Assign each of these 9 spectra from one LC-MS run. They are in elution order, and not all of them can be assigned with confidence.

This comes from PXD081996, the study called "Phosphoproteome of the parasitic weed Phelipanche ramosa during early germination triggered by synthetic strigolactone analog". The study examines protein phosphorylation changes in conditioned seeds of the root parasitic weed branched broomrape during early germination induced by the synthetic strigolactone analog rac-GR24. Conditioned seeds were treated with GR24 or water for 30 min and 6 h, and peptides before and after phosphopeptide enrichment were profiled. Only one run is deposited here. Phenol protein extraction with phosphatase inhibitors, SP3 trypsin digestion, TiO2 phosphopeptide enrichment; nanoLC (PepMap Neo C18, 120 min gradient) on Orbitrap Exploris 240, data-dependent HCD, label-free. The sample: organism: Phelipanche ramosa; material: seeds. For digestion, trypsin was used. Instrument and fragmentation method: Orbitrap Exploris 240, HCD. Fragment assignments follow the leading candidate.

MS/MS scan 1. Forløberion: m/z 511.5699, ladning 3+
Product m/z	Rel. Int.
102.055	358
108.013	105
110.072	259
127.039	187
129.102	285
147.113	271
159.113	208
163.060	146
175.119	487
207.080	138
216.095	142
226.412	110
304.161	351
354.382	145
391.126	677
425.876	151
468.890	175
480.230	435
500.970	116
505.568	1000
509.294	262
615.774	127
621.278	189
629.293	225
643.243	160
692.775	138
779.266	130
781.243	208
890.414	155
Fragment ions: none made
Best hit: unidentified

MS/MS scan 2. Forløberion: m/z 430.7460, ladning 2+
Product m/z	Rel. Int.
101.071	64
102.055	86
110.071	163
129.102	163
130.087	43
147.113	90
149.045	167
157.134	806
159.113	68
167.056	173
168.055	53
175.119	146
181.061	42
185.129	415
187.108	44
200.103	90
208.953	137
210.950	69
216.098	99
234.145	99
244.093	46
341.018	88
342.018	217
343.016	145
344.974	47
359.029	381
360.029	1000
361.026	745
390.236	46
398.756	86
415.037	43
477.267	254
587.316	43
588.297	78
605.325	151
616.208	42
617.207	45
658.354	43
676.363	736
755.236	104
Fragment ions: y1 = 147.11 | y2 = 234.15 | y4 = 390.24 | y5 = 477.27 | y6 = 605.33 | y7 = 676.36 | b2 = 185.13 | y1-H2O = 129.10 | y1-NH3 = 130.09 | y4-NH3++ = 187.11 | y6-H2O = 587.32 | y6-NH3 = 588.30 | y7-H2O = 658.35 | a2 = 157.13 | immonium Q = 101.07
Best hit: ALAQSGVSK 99%
Mods: none | Formula: C36H65N11O13 | Monoisotopic mass: 859.4763 Da | Precursor mass error: +1.3 ppm | Bonds covered: 6 of 8 | Order taken from the database: A1-L2, G6-V7

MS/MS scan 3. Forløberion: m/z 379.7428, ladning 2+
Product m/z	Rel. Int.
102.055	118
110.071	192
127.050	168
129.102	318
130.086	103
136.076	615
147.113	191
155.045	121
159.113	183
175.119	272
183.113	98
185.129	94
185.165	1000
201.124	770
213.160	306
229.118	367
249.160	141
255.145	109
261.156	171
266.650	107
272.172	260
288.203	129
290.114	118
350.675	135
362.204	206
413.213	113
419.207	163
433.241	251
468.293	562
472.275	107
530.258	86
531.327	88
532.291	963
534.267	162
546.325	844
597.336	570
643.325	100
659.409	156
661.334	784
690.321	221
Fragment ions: y1 = 147.11 | y2 = 261.16 | y3 = 362.20 | y4 = 433.24 | y5 = 546.33 | y6 = 659.41 | b2 = 213.16 | y1-H2O = 129.10 | y1-NH3 = 130.09 | a2 = 185.17
Best hit: VILATNK 95%
Mods: none | Formula: C34H63N9O10 | Monoisotopic mass: 757.4698 Da | Precursor mass error: +1.7 ppm | Bonds covered: 6 of 6 | Order taken from the database: none

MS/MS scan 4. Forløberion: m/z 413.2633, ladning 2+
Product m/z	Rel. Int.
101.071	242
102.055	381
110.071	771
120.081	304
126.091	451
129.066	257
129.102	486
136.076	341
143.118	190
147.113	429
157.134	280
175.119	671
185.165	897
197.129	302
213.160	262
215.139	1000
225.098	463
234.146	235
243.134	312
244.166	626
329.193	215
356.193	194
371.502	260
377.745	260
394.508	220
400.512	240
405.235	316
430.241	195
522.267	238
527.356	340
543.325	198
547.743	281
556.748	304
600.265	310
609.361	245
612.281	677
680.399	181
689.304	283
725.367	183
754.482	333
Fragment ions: y1 = 147.11 | y5 = 527.36 | y8 = 754.48 | y8++ = 377.75 | b2 = 129.07 | b5 = 356.19 | y1-H2O = 129.10 | a2 = 101.07
Best hit: AGIGGPLIK 60%; alternatively QK(ac)GILPK 5%
More than one sequence is compatible with the scan.

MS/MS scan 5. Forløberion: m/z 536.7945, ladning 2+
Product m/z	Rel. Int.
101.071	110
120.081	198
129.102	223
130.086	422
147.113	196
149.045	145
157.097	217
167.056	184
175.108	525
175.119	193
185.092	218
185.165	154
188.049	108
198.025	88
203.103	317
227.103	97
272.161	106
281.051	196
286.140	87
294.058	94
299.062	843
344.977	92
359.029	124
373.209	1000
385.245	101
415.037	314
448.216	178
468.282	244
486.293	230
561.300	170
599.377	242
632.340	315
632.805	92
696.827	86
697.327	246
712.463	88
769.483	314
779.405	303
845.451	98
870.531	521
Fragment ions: y1 = 147.11 | y7 = 845.45 | y1-H2O = 129.10 | y1-NH3 = 130.09 | immonium Q = 101.07
Best hit: LNEVQGWVK 45%

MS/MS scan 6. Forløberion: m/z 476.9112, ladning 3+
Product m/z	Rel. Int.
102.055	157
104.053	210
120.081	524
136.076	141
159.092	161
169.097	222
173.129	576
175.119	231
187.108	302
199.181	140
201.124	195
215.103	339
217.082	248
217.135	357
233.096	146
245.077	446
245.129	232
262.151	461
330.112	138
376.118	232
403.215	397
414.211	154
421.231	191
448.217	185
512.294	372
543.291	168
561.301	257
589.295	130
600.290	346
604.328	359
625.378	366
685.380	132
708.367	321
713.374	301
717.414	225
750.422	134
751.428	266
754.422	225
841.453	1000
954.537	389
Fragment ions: none made
Best hit: none found

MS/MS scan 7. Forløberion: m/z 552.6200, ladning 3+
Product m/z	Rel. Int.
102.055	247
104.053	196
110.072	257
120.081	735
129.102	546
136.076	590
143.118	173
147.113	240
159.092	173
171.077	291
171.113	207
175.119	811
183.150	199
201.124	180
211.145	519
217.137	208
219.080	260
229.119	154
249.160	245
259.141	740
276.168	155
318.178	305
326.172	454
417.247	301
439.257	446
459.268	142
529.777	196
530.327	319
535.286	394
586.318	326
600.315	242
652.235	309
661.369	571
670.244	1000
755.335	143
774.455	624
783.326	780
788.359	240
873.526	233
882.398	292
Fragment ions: y1 = 147.11 | y3 = 318.18 | y4 = 417.25 | y5 = 530.33 | y6 = 661.37 | y7 = 774.46 | y8 = 873.53 | b6 = 670.24 | b7 = 783.33 | b8 = 882.40 | y1-H2O = 129.10 | b6-H2O = 652.24 | a7 = 755.34 | immonium M = 104.05 | immonium H = 110.07
Best hit: DHTDSNIVIMLVGNK 99%
Mods: none | Formula: C70H118N20O24S | Monoisotopic mass: 1654.8349 Da | Precursor mass error: +2.0 ppm | Bonds covered: 8 of 14 | Order taken from the database: D1-N6, G13-N14

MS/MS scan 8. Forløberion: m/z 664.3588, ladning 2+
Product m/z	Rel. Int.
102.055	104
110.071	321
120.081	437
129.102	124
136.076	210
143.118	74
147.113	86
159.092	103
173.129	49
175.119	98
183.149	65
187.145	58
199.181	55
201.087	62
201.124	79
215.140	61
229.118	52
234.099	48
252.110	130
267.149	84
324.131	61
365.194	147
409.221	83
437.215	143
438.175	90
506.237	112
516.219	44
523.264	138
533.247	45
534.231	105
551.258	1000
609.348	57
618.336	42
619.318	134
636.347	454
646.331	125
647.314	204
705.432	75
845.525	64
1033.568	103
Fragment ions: y1 = 147.11 | y6 = 705.43 | y9 = 1033.57 | y1-H2O = 129.10 | a2 = 267.15 | immonium F = 120.08
Best hit: FFDNVLQAFVK 60%

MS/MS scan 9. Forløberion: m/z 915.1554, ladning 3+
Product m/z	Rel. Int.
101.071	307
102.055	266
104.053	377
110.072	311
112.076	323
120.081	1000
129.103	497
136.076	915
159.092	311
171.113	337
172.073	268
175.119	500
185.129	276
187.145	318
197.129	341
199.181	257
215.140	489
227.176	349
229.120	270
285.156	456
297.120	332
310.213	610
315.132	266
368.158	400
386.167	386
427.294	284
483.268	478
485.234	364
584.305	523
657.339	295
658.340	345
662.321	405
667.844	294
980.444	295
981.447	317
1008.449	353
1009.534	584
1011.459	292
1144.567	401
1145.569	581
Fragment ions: none made
Best hit: not identified